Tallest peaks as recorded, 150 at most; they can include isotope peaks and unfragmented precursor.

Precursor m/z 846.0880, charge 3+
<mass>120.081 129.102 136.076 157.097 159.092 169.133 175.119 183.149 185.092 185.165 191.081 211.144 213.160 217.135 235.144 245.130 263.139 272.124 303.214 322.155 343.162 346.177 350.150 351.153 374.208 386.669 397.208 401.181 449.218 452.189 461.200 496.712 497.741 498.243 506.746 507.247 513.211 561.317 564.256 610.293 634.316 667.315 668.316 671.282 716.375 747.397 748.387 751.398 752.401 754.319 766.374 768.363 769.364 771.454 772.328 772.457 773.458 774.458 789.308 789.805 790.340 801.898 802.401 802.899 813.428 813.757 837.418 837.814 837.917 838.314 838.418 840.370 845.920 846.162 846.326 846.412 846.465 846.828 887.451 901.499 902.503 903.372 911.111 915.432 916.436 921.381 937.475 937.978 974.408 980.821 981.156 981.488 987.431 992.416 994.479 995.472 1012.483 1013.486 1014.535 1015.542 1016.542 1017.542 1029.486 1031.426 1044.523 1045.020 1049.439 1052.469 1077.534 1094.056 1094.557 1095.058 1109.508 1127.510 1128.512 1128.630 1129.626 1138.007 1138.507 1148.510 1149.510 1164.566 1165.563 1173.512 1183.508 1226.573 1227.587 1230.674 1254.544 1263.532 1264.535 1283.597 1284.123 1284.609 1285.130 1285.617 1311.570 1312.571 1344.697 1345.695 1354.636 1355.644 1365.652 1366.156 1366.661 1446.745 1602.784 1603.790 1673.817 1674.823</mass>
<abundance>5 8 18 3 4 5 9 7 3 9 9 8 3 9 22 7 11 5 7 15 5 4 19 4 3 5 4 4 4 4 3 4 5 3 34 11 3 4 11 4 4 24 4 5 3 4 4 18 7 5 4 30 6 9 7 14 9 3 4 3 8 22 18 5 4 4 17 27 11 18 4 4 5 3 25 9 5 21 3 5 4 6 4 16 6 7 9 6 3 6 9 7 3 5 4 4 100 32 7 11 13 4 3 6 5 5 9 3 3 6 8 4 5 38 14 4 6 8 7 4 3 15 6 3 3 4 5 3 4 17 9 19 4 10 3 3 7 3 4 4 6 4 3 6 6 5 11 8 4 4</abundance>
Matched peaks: 175.12 [y1 +R]; 303.21 [y2 +K]; 634.32 [y5 +SED]; 747.40 [y6 +I]; 1077.53 [y9 +C[Carbamidomethyl]AV]; 1164.57 [y10 +S]; 1602.78 [y14]; 801.90 [y14(2+)]; 1673.82 [y15 +A]; 837.42 [y15(2+)]; 937.48 [y17(2+) +TV]; 1044.52 [y19(2+) +DV]; 1094.06 [y20(2+) +V]; 350.15 [b2 +YW]; 449.22 [b3 +V]; 322.16 [a2]; 401.18 [WVD internal]; 136.08 [imm(Y)]; 159.09 [imm(W)]; 351.15 [b2 isotope]; 802.40 [y14(2+) isotope]; 802.90 [y14(2+) 2nd isotope]; 837.92 [y15(2+) isotope]; 838.42 [y15(2+) 2nd isotope]; 937.98 [y17(2+) isotope]; 1045.02 [y19(2+) isotope]; 1094.56 [y20(2+) isotope]; 1095.06 [y20(2+) 2nd isotope]; 1165.56 [y10 isotope]; 1603.79 [y14 isotope]; 1674.82 [y15 isotope]
Candidate: YWVDVTVAPNNISC[Carbamidomethyl]AVISEDKR 0.99
Elemental formula: C111H174N30O36S | Calculated monoisotopic mass: 2535.2428 Da | Measured neutral mass: 2535.242 Da | Residues the ladder does not order: Y1-W2, D4-V5, T6-V7, P9-I12, C14-V16, S18-D20

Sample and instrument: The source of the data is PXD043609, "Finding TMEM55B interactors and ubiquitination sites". The material is from Homo sapiens. Recorded for this sample: strain: U2OS; material: cells; genotype: overexpression of TMEM55B-GFP; extract: GFP immunoprecipitation, gel bands. The peptides come from proteins digested with trypsin. Instrument: Orbitrap Fusion Lumos (fragmentation by HCD).